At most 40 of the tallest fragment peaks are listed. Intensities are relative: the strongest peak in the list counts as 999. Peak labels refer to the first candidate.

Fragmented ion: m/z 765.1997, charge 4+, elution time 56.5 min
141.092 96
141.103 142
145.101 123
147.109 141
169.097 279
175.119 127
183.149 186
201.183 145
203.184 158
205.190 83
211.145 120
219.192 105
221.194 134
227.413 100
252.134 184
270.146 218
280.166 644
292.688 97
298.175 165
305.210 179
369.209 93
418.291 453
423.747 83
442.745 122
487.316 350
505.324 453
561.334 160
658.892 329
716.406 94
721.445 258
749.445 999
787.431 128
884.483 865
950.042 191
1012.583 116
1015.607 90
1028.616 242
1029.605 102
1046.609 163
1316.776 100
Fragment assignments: 175.119 = y1, 561.334 = y5, 787.431 = y7, 884.483 = y8, 442.745 = y8++, 1316.776 = y9, 658.892 = y9++, 716.406 = y10++, 950.042 = y15++, 418.291 = b1, 505.324 = b2, 749.445 = b4, 1046.609 = b7, 487.316 = b2-H2O, 1028.616 = b7-H2O, 141.103 = int(PA-CO), 169.097 = int(PA), 183.149 = int(PL-CO), 211.145 = int(PL), 252.134 = int(PAT-H2O), 270.146 = int(PAT), 280.166 = int(PLS-H2O), 298.175 = int(PLS), 369.209 = int(SLPA), 305.210 = intact tag
Likeliest peptide: (itraq8)-LSPFPLSLPATVVDK(itraq8)PPESVISR
Estimated confidence: 0.99
Competing matches: nothing close
PTMs: an iTRAQ 8-plex tag on the N-terminus and an iTRAQ 8-plex tag on K15; Formula: C127[13C]14H233N33[15N]2O39; Precursor error: -1.3 ppm; Intensity explained: 79%; Backbone bonds with an ion: 11 of 22; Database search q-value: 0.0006; From protein: Rho GTPase-activating protein 10 (ARHGAP10, A0A452DPM6); Protein positions: 708-730; Species: Capra hircus

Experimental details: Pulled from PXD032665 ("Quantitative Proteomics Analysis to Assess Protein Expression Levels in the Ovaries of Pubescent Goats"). Species: Capra hircus. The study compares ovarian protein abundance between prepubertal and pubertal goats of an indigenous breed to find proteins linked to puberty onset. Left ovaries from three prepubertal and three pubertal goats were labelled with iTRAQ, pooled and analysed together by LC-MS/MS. Conditions of this sample: strain: Anhui white goat; material: ovary; itraq mix: prepubertal and pubertal ovaries. The protease used was trypsin. Which instrument? Q Exactive HF.